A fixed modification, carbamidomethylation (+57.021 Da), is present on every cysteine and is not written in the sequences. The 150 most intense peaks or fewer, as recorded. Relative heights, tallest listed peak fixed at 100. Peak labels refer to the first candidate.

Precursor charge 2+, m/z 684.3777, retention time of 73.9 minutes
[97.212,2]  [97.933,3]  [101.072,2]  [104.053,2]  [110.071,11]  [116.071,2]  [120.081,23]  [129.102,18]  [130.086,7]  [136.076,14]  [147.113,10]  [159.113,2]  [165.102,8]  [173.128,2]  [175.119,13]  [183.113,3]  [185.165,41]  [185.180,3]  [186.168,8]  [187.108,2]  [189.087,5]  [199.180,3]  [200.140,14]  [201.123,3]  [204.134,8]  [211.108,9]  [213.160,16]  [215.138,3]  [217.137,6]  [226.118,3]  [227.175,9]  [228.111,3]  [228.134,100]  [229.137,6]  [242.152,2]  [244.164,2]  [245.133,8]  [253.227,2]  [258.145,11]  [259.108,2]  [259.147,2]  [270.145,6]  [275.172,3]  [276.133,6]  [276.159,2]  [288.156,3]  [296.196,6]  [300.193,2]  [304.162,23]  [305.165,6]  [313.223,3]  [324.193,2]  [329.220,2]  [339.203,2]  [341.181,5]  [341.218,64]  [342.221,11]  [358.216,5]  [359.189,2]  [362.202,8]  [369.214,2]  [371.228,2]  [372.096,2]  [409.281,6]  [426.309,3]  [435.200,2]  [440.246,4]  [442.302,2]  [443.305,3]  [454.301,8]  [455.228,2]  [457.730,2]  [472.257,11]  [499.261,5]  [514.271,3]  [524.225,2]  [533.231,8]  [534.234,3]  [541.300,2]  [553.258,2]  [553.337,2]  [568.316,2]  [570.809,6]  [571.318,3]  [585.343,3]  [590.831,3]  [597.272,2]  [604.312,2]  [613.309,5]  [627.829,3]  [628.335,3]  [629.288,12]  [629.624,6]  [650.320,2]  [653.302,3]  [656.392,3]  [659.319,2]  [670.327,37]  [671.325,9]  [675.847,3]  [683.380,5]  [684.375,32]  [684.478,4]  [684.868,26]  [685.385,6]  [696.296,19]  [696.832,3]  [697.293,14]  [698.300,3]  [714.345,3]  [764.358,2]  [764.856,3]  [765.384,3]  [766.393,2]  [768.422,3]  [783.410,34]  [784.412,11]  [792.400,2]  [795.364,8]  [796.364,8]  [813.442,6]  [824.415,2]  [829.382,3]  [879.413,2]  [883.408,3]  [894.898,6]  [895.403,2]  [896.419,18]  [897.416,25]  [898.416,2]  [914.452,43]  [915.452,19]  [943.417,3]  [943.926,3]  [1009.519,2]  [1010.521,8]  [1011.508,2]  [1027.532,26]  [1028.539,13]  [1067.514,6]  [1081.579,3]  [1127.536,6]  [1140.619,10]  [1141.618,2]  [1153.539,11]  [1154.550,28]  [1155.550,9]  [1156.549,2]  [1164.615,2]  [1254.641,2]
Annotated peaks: 104.053 (immonium M), 110.071 (immonium H), 129.102 (y1-H2O), 130.086 (y1-NH3), 147.113 (y1), 187.108 (y2-NH3), 199.180 (int. LL-CO), 200.140 (a2), 204.134 (y2), 211.108 (b2-NH3), 217.137 (int. LM-CO), 227.175 (int. LL), 228.134 (b2), 229.137 (b2 13C), 245.133 (int. LM), 258.145 (y3-NH3), 259.147 (y3-NH3 13C), 275.172 (y3), 313.223 (a3), 324.193 (b3-NH3), 341.218 (b3), 342.221 (b3 13C), 358.216 (int. LLM), 362.202 (y4), 426.309 (a4), 454.301 (b4), 457.730 (y9^2+), 472.257 (int. NLLM), 499.261 (y5), 514.271 (y10^2+), 568.316 (b5-NH3), 570.809 (y11^2+), 585.343 (b5), 613.309 (y6), 627.829 (y12^2+), 628.335 (y12^2+ 13C), 653.302 (y7-NH3), 670.327 (y7), 671.325 (y7 13C), 684.375 (p^2+), 783.410 (y8), 784.412 (y8 13C), 897.416 (y9-NH3), 898.416 (y9-NH3 13C), 914.452 (y9), 915.452 (y9 13C), 1009.519 (y10-H2O), 1027.532 (y10), 1028.539 (y10 13C), 1140.619 (y11), 1141.618 (y11 13C), 1164.615 (b11)
Peptide candidates:
* INLLMIGNHSAGK (prob. 99%)
Modified residues: none; Calculated mass: 1366.7391 Da; Matched intensity: 54%; Cleavages seen: 12 of 12

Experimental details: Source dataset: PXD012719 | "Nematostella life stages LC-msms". This one is from Nematostella vectensis. Proteins were proteolysed with trypsin. Acquired on Q Exactive with HCD.